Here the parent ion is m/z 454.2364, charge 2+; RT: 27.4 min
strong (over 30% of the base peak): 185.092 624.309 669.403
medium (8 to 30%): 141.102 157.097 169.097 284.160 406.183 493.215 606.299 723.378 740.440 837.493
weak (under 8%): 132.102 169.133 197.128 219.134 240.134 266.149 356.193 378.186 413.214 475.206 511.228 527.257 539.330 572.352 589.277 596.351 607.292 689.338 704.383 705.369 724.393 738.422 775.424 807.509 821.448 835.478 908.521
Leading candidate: SPVPNGHSL
Certainty: very high, 99%
Runners-up: -
Mods: none
Calculated mass: 906.4559 Da
Precursor error: +2.6 ppm
Cleavages seen: 7 of 8
Protein's organism: Homo sapiens
Order taken from the database: S1-P2
Identified fragments:
ion	m/z
y1	132.102
y2	219.134
y3	356.193
y4	413.214
y5	527.257
y6	624.309
y7	723.378
b2	185.092
b3	284.160
b7	689.338
y6-H2O	606.299
y7-H2O	705.369
b3-H2O	266.149
a2	157.097
internal PV-CO	169.133
internal PV	197.128
internal PNGH	406.183
internal PNGHS	493.215

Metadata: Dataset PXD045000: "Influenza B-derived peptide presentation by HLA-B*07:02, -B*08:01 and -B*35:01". Sample origin: Homo sapiens. The study identifies influenza B virus peptides presented by HLA-B*07:02, -B*08:01 and -B*35:01, using C1R B-lymphoblastoid cells transfected with each allele, infected with influenza B or left uninfected, and profiling HLA class I immunopeptidomes. This deposit holds the uninfected C1R.B*07:02 and C1R.B*35:01 samples, each split into 9 peptide fraction pools. Conditions of this sample: strain: C1R.B*07:02; material: B-lymphoblastoid cells; genotype: transfected with HLA-B*07:02; treatment: uninfected; extract: HLA class I peptides immunopurified with W6/32 antibody; fraction: pool 9. Which protease was used? None; the peptides were measured undigested. MS instrument: Q Exactive.